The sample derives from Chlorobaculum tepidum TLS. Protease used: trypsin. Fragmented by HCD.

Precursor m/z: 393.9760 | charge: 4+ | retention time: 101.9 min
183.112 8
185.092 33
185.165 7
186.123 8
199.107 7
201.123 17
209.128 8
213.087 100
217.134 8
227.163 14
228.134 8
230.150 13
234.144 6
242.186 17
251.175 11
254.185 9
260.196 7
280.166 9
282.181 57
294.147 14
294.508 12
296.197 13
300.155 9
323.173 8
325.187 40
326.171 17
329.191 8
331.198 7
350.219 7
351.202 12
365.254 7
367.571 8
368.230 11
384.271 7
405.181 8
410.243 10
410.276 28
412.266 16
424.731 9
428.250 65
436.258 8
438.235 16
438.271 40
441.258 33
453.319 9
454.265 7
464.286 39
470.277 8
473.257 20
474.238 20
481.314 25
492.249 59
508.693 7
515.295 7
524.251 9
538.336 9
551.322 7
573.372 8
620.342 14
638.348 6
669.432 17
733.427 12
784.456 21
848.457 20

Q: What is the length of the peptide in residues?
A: Residue count: 14.

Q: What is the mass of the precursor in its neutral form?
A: Computed: 1571.875 Da. Method: (m/z − 1.00728) × 4.

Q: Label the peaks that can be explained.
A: 294.147 is y2 | 492.249 is y4 | 620.342 is y5 | 733.427 is y6 | 848.457 is y7 | 424.731 is y7 2+ | 473.257 is y8 2+ | 368.230 is b4 | 481.314 is b5 | 230.150 is y2-CH4SO | 331.198 is y3-CH4SO | 428.250 is y4-CH4SO | 474.238 is y4-H2O | 669.432 is y6-CH4SO | 784.456 is y7-CH4SO | 441.258 is y8-CH4SO 2+ | 183.112 is b2-NH3 | 280.166 is b3-NH3 | 350.219 is b4-H2O | 351.202 is b4-NH3 | 464.286 is b5-NH3 | 453.319 is a5 | 282.181 is internal PAI | 326.171 is internal PDL | 410.276 is internal KPAI | 454.265 is internal PDLK | 551.322 is internal PDLKP

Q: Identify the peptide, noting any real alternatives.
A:
1) AKPAIFPDLKPTM[+15.9949]K - 99%

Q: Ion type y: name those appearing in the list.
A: y2, y4, y5, y6, y7 and y8.

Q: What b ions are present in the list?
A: b4 and b5.